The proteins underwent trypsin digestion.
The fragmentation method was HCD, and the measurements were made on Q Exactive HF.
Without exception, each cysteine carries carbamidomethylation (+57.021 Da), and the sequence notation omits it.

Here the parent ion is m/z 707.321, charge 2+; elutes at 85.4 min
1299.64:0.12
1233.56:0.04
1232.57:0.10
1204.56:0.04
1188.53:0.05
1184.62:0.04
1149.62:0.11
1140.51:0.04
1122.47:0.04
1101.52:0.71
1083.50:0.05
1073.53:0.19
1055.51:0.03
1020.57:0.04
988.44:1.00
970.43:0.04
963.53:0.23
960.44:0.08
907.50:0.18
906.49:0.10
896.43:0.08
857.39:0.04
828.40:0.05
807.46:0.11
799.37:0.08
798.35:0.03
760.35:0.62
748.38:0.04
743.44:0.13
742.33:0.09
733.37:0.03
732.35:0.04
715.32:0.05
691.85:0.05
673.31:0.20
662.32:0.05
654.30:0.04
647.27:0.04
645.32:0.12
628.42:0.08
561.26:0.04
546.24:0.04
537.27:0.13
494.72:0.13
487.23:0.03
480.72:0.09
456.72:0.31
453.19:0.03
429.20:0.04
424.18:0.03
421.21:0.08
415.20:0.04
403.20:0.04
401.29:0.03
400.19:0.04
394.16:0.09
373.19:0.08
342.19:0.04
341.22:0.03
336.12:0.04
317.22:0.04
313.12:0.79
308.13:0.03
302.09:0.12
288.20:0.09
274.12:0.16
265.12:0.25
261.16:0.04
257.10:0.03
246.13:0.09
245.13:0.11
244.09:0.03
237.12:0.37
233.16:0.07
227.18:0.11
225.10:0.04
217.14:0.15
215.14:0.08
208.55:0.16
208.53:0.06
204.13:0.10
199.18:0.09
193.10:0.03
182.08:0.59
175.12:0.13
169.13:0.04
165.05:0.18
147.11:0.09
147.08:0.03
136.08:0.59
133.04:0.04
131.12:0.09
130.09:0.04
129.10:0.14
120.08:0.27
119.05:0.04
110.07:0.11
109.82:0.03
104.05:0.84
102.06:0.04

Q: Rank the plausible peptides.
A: {"LCVYHSPMIMY": "99%"}

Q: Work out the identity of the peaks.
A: y1 at 182.08; y2 at 313.12; y5 at 654.30; y9 at 1140.51; b2 at 274.12; b3 at 373.19; b5 at 673.31; b6 at 760.35; b7 at 857.39; b7++ at 429.20; b8 at 988.44; b8++ at 494.72; b9 at 1101.52; b10 at 1232.57; b6-H2O at 742.33; b8-H2O at 970.43; a2 at 246.13; a5 at 645.32; a6 at 732.35; a8 at 960.44; a9 at 1073.53; int(MI-CO) at 217.14; int(HS) at 225.10; int(MI) at 245.13; int(PMI) at 342.19; int(HSPM) at 453.19; int(VYHS) at 487.23; Imm-M at 104.05; Imm-H at 110.07; Imm-C(cam) at 133.04; Imm-Y at 136.08

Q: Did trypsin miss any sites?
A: Count: 0.

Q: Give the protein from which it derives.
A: Pre-mRNA-processing-splicing factor 8A (PRP8A, Q9SSD2), residues 352 to 362 (shared; other genes: 2).

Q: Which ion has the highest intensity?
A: m/z 988.44 is due to b8, that is, the first 8 residues (LCVYHSPM), charge 1+.

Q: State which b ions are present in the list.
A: b2, b3, b5, b6, b7, b8, b9 and b10.